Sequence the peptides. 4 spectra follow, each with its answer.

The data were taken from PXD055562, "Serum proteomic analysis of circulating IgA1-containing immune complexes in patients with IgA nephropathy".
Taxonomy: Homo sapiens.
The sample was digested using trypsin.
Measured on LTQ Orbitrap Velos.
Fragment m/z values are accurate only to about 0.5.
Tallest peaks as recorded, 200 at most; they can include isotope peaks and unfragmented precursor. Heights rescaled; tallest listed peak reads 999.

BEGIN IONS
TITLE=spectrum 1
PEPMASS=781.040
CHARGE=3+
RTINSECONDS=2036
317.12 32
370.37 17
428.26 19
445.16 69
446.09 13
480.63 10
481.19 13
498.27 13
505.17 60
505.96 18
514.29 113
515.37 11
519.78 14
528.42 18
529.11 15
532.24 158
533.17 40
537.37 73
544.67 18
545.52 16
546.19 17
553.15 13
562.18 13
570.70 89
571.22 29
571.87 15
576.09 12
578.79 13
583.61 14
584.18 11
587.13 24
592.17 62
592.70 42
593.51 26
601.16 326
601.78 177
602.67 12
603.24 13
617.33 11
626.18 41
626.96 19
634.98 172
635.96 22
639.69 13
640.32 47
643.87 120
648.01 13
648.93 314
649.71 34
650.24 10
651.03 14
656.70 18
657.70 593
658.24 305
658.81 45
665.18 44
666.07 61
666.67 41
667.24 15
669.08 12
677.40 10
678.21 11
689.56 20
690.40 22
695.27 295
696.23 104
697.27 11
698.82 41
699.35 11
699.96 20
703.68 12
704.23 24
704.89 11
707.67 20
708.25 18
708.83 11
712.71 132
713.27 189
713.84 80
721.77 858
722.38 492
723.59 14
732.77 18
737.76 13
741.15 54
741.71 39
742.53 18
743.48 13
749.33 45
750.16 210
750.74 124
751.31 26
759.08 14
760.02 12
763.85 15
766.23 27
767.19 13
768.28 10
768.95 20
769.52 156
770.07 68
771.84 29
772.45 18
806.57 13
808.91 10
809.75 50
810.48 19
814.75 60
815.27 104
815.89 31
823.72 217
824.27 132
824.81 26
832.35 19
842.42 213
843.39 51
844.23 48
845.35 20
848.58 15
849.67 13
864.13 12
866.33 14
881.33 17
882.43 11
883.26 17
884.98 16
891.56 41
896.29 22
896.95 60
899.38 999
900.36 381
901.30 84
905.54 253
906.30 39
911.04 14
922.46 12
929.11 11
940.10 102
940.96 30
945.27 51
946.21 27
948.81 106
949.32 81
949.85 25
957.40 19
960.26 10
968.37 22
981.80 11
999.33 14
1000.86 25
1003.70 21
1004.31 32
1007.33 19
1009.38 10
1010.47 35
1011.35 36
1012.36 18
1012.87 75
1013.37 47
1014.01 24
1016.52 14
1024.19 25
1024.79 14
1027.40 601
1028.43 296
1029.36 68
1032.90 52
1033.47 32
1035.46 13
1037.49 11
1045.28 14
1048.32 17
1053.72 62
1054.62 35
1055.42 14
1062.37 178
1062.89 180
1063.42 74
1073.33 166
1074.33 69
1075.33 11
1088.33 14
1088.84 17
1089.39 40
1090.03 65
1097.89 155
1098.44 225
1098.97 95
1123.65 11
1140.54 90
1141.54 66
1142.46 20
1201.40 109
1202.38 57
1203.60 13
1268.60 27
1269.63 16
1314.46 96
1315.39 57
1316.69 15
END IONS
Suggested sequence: IYEDHDATQQLQGFYSQVAK
Reliability: good, 90%
Peak assignments:
317.12	y3
445.16	y4
446.09	y4 isotope
514.29	y9²⁺ or y5-H2O
532.24	y5
533.17	y5 isotope
570.70	y10²⁺
601.16	b10²⁺
634.98	y11²⁺
648.93	b11-H2O²⁺
657.70	b11²⁺
658.24	b5
695.27	y6
696.23	y6 isotope
698.82	y12²⁺
712.71	b12-H2O²⁺
721.77	b12²⁺
749.33	y13²⁺
750.16	b13²⁺
815.27	b14-NH3²⁺ or b14-H2O²⁺
823.72	b14²⁺
842.42	y7 or y15²⁺
899.38	y8
900.36	y8 isotope
905.54	b15²⁺
945.27	b8
946.21	b8 isotope
948.81	b16²⁺
968.37	y17²⁺
1012.87	b17²⁺
1027.40	y9
1028.43	y9 isotope
1032.90	y18²⁺
1062.89	b18²⁺
1073.33	b9
1074.33	b9 isotope
1098.44	b19²⁺
1140.54	y10
1141.54	y10 isotope
1201.40	b10
1202.38	b10 isotope
1268.60	y11
1269.63	y11 isotope
1314.46	b11
1315.39	b11 isotope

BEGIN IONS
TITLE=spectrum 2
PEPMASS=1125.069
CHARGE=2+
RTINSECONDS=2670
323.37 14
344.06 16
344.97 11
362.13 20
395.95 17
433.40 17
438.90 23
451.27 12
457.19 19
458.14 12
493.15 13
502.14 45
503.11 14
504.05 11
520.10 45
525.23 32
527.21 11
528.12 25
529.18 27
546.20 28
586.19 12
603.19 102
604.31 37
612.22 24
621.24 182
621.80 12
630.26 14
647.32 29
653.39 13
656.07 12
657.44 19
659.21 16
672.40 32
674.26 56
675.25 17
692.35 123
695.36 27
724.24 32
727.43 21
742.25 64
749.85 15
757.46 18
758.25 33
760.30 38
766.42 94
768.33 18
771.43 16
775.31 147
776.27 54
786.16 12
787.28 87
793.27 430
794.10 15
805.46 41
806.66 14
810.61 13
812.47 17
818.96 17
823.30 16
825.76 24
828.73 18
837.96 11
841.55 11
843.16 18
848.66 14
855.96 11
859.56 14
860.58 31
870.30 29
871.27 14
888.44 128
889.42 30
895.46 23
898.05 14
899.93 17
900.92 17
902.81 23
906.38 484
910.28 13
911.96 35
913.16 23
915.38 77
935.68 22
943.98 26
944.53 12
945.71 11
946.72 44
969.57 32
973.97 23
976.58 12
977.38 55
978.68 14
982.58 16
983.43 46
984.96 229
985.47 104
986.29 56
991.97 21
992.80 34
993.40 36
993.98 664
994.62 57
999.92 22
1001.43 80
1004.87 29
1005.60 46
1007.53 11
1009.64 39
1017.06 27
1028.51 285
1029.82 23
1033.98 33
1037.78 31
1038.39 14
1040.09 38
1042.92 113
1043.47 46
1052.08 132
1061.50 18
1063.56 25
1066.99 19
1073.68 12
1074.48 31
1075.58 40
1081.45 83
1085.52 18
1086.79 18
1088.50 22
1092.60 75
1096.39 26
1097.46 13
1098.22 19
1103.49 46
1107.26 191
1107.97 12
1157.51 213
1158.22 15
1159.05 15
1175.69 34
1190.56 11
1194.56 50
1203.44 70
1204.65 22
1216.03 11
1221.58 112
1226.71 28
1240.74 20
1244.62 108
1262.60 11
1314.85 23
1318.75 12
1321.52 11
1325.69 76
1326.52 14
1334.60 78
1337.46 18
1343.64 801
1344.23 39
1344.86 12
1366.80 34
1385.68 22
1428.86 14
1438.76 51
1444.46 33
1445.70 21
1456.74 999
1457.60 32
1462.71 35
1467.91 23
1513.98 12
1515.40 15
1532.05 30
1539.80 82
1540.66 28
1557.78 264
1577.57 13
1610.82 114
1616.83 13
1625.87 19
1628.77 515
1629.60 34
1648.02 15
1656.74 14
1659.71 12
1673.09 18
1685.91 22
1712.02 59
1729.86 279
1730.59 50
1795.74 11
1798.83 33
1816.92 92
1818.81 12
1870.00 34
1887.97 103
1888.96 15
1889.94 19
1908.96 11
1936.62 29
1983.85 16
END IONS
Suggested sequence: FDPAKLDQIESVITATSANTQ
Reliability: firm, 99%
Peak assignments:
362.13	y3
502.14	y5-H2O
503.11	y5-H2O isotope
520.10	y5
603.19	y6-H2O
621.24	y6
672.40	b6
674.26	y7-H2O
692.35	y7
775.31	y8-H2O
787.28	b7
793.27	y8
794.10	y8 isotope
888.44	y9-H2O
906.38	y9
915.38	b8
984.96	y19-H2O²⁺
993.98	y19²⁺
1005.60	y10
1028.51	b9
1074.48	y11-H2O
1075.58	y11-NH3
1092.60	y11
1157.51	b10
1221.58	y12
1244.62	b11
1325.69	b12-H2O
1326.52	b12-H2O isotope
1334.60	y13
1343.64	b12
1438.76	b13-H2O
1456.74	b13
1457.60	b13 isotope
1462.71	y14
1539.80	b14-H2O
1557.78	b14
1610.82	b15-H2O
1628.77	b15
1629.60	b15 isotope
1729.86	b16
1798.83	b17-H2O
1816.92	b17
1870.00	b18-H2O
1887.97	b18
1888.96	b18 isotope

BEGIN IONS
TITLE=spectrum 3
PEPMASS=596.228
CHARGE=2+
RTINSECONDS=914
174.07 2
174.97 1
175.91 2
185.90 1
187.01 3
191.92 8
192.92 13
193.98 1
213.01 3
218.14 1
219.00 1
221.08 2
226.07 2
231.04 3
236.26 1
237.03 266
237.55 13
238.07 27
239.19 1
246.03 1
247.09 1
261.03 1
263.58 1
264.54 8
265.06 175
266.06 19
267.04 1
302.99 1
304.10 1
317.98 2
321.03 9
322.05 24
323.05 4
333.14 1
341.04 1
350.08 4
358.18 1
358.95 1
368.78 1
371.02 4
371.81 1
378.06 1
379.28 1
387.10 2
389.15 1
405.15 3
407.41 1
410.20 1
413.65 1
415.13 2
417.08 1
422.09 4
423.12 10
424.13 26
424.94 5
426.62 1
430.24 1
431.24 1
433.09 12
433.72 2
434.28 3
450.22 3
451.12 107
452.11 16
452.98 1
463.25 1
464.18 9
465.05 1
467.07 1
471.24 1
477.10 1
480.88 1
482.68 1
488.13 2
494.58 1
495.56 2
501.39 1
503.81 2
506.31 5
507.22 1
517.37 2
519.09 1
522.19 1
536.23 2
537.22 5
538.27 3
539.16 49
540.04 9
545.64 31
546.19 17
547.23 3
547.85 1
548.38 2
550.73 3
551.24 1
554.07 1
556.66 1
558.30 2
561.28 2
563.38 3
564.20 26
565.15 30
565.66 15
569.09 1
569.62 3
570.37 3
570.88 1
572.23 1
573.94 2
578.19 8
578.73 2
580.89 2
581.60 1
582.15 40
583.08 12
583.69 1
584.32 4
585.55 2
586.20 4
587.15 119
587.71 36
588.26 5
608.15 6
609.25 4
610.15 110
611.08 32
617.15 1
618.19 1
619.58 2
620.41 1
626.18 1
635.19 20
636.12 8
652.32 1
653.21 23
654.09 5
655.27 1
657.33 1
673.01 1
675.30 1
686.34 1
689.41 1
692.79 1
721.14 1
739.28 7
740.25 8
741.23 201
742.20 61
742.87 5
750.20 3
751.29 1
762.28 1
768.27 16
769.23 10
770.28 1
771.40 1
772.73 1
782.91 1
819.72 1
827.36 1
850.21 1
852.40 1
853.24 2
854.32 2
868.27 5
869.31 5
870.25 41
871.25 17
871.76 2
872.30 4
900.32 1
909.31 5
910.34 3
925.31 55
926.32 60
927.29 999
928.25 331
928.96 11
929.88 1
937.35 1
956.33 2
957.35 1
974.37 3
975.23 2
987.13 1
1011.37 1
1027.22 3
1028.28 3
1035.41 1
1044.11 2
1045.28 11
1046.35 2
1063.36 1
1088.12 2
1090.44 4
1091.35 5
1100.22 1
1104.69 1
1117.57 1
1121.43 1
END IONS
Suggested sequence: TYGEMADCCAK
Reliability: firm, 99%
Peak assignments:
237.03	a2
265.06	b2
322.05	b3
424.13	y4
424.94	y4 isotope
451.12	b4
452.11	b4 isotope
539.16	y5
540.04	y5 isotope
545.64	y10²⁺
564.20	b5-H2O
565.15	b5-NH3
582.15	b5
583.08	b5 isotope
587.15	precursor-H2O²⁺
610.15	y6
611.08	y6 isotope
653.21	b6
654.09	b6 isotope
741.23	y7
742.20	y7 isotope
870.25	y8
927.29	y9
928.25	y9 isotope

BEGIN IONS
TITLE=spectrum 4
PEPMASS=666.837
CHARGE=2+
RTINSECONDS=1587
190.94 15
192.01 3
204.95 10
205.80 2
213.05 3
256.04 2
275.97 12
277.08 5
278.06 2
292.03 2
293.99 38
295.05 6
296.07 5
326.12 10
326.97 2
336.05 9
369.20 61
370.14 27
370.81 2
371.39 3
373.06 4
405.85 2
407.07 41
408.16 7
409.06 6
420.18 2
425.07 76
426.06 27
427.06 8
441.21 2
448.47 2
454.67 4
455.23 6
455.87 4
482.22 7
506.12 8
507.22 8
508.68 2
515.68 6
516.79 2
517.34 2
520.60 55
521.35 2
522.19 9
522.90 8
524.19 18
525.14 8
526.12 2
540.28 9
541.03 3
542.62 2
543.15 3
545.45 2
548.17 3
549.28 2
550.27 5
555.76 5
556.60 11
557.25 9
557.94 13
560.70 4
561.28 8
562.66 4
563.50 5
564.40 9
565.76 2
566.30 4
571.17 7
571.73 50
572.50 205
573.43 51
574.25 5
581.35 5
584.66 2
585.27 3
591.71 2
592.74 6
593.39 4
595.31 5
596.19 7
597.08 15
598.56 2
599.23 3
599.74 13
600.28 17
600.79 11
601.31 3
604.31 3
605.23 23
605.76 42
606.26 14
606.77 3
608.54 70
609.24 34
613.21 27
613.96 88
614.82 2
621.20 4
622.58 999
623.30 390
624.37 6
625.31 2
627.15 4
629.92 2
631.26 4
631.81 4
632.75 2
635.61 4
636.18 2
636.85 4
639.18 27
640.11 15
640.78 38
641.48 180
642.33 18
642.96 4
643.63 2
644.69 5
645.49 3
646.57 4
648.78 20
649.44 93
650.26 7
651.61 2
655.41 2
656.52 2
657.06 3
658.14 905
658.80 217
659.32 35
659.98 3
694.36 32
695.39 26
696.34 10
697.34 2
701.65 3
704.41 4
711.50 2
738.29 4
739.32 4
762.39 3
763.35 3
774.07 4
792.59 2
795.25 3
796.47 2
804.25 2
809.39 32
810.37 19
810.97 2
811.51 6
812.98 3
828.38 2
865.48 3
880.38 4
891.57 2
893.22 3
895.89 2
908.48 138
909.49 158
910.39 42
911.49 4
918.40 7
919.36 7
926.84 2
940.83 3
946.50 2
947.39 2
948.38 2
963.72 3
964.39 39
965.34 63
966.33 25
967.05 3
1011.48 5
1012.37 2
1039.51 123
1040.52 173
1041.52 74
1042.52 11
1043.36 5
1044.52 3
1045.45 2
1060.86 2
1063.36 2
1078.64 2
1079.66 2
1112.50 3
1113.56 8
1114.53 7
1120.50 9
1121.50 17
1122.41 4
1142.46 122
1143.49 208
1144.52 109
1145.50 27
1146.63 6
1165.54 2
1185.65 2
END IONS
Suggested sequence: LVRPEVDVMCTA
Reliability: firm, 99%
Peak assignments:
293.99	y3
369.20	b3
407.07	y4-H2O
408.16	y4-H2O isotope
425.07	y4
426.06	y4 isotope
571.73	b10²⁺
622.58	b11²⁺
639.18	y6
640.11	y6 isotope
658.14	precursor-H2O²⁺
658.80	precursor-NH3²⁺
694.36	b6
809.39	b7
810.37	b7 isotope
908.48	b8
964.39	y9
1039.51	b9
1142.46	b10